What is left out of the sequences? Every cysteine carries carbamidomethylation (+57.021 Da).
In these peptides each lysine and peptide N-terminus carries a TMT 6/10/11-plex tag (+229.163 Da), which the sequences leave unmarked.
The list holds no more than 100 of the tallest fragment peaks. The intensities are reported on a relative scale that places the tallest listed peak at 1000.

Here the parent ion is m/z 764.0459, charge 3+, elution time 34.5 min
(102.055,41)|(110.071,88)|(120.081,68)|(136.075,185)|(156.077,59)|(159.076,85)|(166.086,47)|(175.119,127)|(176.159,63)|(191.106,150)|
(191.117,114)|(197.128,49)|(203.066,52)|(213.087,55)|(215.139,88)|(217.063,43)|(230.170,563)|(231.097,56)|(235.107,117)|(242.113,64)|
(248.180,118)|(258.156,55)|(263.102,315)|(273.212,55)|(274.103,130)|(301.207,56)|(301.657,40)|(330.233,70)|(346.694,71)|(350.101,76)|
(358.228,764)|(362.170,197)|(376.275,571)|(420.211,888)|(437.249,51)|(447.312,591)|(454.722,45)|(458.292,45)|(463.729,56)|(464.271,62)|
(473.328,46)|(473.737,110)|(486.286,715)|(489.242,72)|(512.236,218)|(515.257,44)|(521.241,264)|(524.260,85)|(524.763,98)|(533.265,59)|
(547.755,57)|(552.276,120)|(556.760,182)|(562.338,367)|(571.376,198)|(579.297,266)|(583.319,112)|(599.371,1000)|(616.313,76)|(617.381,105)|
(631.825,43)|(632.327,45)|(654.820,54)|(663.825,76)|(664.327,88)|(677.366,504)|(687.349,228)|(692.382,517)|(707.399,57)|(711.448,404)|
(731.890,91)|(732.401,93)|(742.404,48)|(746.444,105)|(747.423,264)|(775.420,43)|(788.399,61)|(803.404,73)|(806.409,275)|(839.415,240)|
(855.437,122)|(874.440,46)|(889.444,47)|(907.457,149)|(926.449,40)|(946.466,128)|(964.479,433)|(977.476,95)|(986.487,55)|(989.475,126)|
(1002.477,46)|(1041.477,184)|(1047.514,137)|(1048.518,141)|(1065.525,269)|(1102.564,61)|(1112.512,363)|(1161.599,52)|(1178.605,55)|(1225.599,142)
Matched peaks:
376.275 → y1 +K
447.312 → y2 +A
562.338 → y3 +D
677.366 → y4 +D
806.409 → y5 +E
907.457 → y6 +T
964.479 → y7 +G
1065.525 → y8 +T
533.265 → y8++
1178.605 → y9 +L
301.207 → b1 +A
464.271 → b2 +Y
579.297 → b3 +D
692.382 → b4 +L
839.415 → b5 +M[Oxidation]
926.449 → b6 +S
1041.477 → b7 +D
1112.512 → b8 +A
1225.599 → b9 +L
788.399 → y5-H2O
889.444 → y6-H2O
946.466 → y7-H2O
473.737 → y7-H2O++
1047.514 → y8-H2O
524.260 → y8-H2O++
775.420 → b5-CH4SO
977.476 → b7-CH4SO
1048.518 → b8-CH4SO
1161.599 → b9-CH4SO
273.212 → a1
274.103 → internal SDA
350.101 → internal M[Oxidation]SD
102.055 → E immonium
136.075 → Y immonium
230.170 → whole tag
524.763 → y8-H2O++ isotope
Rank 1: AYDLM[Oxidation]SDALTGTEDDAK
How sure: 0.99
PTMs: oxidation on M5
Precursor error: +3.1 ppm
Share of listed intensity explained: 43%
Cleavages seen: 16 of 16
Protein match: PEP-CTERM system TPR-repeat protein PrsT (prsT, A0A6P1ZFK3)
Location: 529-545
Protein's organism: Oceanidesulfovibrio marinus

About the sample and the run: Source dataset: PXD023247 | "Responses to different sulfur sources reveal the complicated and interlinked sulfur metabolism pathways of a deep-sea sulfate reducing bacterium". Species sampled: Oceanidesulfovibrio marinus. Sample details: run type: fraction series; strain: CS1; material: cells. Protease: trypsin. Instrument used: Q Exactive Plus. Fragmentation used: HCD.